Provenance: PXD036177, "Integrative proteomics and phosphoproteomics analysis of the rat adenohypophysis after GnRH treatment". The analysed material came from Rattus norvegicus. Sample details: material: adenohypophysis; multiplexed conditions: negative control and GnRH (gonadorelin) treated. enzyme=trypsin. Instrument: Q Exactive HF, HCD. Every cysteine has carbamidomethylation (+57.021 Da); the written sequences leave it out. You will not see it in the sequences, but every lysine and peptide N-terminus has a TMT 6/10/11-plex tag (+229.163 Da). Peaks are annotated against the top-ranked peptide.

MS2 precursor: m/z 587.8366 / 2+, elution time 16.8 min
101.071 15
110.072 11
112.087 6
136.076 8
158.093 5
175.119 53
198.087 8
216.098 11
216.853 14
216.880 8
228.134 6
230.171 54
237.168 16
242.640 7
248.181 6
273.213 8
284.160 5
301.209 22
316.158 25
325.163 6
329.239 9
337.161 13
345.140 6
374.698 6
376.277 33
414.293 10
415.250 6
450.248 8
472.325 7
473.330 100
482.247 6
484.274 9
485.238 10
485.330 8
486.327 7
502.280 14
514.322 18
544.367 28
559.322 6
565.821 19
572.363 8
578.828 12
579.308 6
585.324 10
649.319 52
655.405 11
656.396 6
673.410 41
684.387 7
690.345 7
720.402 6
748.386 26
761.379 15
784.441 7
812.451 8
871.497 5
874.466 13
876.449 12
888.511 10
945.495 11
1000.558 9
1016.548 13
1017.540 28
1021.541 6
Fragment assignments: y1 at 175.119; y6 at 690.345; y7 at 761.379; y8 at 874.466; b1 at 301.209; b2 at 414.293; b3 at 485.330; b4 at 572.363; b5 at 673.410; b8 at 1000.558; y1-NH3 at 158.093; y4-NH3 at 485.238; y6-NH3^2 at 337.161; b5-H2O at 655.405; a1 at 273.213; p-H2O^2 at 578.828; Imm-R-NH3 at 112.087; intact tag at 230.171
Peptide candidates:
- AIASTPTER (prob. 99%)
PTMs: only the fixed ones
Molecular formula: C47[13C]4H88N13[15N]O17
Theoretical neutral mass: 1173.6556 Da
Share of listed intensity explained: 32%
Order taken from the database: P6-E8
Probable co-eluting peptide: NASM(+15.99)VQSQEAPK/3 at m/z 588.65, with y1 at 376.277; b2 at 415.250; y2 at 473.330; b3 at 502.280; y3 at 544.367; b4 at 649.319; b5 at 748.386; b6 at 876.449